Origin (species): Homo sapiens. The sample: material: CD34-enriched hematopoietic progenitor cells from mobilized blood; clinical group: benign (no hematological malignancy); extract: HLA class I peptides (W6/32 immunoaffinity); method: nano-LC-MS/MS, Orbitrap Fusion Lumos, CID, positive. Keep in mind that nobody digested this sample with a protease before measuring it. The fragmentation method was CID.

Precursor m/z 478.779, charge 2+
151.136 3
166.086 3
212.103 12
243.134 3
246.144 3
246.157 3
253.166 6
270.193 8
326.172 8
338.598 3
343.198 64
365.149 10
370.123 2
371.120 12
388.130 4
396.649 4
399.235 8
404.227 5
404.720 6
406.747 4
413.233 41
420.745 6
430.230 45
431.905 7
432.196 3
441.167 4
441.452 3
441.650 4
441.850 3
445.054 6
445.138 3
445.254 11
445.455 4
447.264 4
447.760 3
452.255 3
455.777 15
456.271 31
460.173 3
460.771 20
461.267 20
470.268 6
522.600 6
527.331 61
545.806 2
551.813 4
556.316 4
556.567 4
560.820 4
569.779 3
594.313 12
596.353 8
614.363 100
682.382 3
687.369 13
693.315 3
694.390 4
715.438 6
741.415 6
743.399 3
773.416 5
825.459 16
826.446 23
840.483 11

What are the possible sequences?
1) IRSGISPNL (prob. 99%)

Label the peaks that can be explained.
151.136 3 unknown
166.086 3 unknown
212.103 12 int(PN)
243.134 3 unknown
246.144 3 y2
246.157 3 unknown
253.166 6 b2-NH3
270.193 8 b2
326.172 8 y3-NH3
338.598 3 unknown
343.198 64 y3
365.149 10 unknown
370.123 2 unknown
371.120 12 unknown
388.130 4 unknown
396.649 4 unknown
399.235 8 unknown
404.227 5 b8-H2O++
404.720 6 b8-NH3++
406.747 4 unknown
413.233 41 b8++
420.745 6 unknown
430.230 45 y4
431.905 7 unknown
432.196 3 unknown
441.167 4 unknown
441.452 3 unknown
441.650 4 unknown
441.850 3 unknown
445.054 6 unknown
445.138 3 unknown
445.254 11 unknown
445.455 4 unknown
447.264 4 unknown
447.760 3 unknown
452.255 3 unknown
455.777 15 unknown
456.271 31 unknown
460.173 3 unknown
460.771 20 unknown
461.267 20 unknown
470.268 6 p-NH3++
522.600 6 unknown
527.331 61 b5
545.806 2 unknown
551.813 4 unknown
556.316 4 unknown
556.567 4 unknown
560.820 4 unknown
569.779 3 unknown
594.313 12 unknown
596.353 8 b6-H2O
614.363 100 b6
682.382 3 unknown
687.369 13 y7
693.315 3 unknown
694.390 4 b7-NH3
715.438 6 unknown
741.415 6 unknown
743.399 3 unknown
773.416 5 unknown
825.459 16 b8
826.446 23 y8-NH3
840.483 11 unknown

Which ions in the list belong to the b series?
b2, b5, b6 and b8.